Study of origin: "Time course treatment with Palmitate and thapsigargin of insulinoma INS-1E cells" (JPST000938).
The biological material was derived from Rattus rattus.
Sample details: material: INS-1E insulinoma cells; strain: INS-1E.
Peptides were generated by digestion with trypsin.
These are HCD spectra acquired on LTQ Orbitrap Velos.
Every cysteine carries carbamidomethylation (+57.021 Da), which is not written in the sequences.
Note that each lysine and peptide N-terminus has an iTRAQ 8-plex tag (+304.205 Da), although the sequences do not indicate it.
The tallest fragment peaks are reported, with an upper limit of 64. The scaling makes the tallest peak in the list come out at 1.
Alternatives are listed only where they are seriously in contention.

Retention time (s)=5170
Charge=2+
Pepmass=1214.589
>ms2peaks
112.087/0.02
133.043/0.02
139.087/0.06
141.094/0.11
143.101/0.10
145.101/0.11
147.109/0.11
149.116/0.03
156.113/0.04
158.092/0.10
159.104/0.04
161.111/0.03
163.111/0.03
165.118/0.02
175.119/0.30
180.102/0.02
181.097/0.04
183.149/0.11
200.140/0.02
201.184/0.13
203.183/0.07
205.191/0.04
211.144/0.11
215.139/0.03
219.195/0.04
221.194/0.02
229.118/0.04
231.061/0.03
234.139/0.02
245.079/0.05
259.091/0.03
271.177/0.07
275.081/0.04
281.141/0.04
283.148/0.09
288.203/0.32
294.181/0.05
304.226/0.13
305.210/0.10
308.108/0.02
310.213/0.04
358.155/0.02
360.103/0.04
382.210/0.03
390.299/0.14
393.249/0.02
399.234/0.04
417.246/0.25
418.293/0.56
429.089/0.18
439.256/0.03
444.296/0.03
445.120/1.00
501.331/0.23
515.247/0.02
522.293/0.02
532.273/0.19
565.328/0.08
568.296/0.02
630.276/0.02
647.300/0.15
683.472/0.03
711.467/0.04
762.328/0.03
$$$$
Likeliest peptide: LM(+15.99)PLVEEFCNLDDDELR
Estimated confidence: firm
Modified residues: oxidation on M2; Elemental formula: C97[13C]7H166N25[15N]O36S2; Monoisotopic mass: 2427.1605 Da; Share of listed intensity explained: 47%; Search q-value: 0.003; Protein: Cullin-associated NEDD8-dissociated protein 2 (Cand2, Q9R0L4); Order not fixed by the main ion series: P3-L11
Peak identities:
| m/z | ion |
|---|---|
| 112.087 | immonium R-NH3 |
| 133.043 | immonium C(cam) |
| 158.092 | y1-NH3 |
| 175.119 | y1 |
| 271.177 | y2-NH3 |
| 288.203 | y2 |
| 305.210 | cleaved tag |
| 310.213 | int PLV |
| 358.155 | int VEE |
| 360.103 | int DDE |
| 390.299 | a1 |
| 399.234 | y3-H2O |
| 417.246 | y3 |
| 418.293 | b1 |
| 439.256 | int PLVE |
| 501.331 | b2-CH4SO |
| 515.247 | y4-NH3 |
| 532.273 | y4 |
| 565.328 | b2 |
| 568.296 | int PLVEE |
| 630.276 | y5-NH3 |
| 647.300 | y5 |
| 711.467 | b4-CH4SO |
| 762.328 | y6 |